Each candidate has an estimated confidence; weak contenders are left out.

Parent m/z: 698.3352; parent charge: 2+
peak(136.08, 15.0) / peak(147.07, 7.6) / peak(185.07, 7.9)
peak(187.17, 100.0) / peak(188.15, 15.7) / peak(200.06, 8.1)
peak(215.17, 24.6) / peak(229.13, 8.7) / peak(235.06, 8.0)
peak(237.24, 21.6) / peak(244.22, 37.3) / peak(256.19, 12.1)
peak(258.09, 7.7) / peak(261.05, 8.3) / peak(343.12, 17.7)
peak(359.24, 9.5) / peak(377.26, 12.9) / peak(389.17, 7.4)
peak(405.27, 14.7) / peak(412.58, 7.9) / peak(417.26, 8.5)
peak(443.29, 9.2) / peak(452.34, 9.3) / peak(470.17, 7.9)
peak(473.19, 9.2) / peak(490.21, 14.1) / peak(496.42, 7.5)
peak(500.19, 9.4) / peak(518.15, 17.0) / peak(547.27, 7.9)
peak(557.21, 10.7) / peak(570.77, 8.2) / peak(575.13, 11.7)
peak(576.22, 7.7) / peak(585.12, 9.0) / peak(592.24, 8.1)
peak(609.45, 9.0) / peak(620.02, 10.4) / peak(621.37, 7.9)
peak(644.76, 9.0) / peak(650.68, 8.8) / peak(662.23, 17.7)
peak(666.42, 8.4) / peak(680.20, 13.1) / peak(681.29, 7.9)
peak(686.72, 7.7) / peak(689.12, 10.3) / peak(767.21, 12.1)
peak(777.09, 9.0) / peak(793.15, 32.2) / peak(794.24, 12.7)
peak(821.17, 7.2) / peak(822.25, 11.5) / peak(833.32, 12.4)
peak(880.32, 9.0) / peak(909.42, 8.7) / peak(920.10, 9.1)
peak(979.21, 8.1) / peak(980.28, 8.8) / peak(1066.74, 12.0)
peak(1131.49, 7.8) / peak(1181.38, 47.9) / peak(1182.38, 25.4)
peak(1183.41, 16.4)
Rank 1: TIDSWMSTMVPK [0.99]
Modified residues: none | Formula: C61H98N14O19S2 | Monoisotopic mass: 1394.6574 Da | Precursor error: -1.1 ppm | Explained intensity: 47% | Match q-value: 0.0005 | Measured neutral mass: 1394.656 Da | Residues the ladder does not order: T1-I2, D3-S4, T8-M9
Assignments:
| m/z | ion |
|---|---|
| 187.17 | a2 |
| 1181.38 | y10 |
| 244.22 | y2 |
| 793.15 | y7 |
| 1182.38 | y10 M+1 |
| 215.17 | b2 |
| 662.23 | y6 |
| 343.12 | y3 |
| 490.21 | y8++ |
| 794.24 | y7 M+1 |
| 575.13 | y5 or a5 |
| 557.21 | y5-H2O |
| 689.12 | parent-H2O++ |
| 585.12 | b5-H2O |
| 417.26 | b4 |
| 979.21 | y8 |
| 147.07 | y1 |
| 389.17 | a4 |
| 821.17 | b7 |

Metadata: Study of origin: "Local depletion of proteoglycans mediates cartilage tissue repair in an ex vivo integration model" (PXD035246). The material is from Sus scrofa domesticus. Recorded for this sample: material: articular cartilage explant; medium: SILAC DMEM with 10% dialyzed FBS, heavy arginine and lysine. The proteins had been digested by trypsin. Spectra were recorded on Orbitrap Fusion Lumos using HCD fragmentation. The fragment scans are low resolution (about ±0.5 m/z).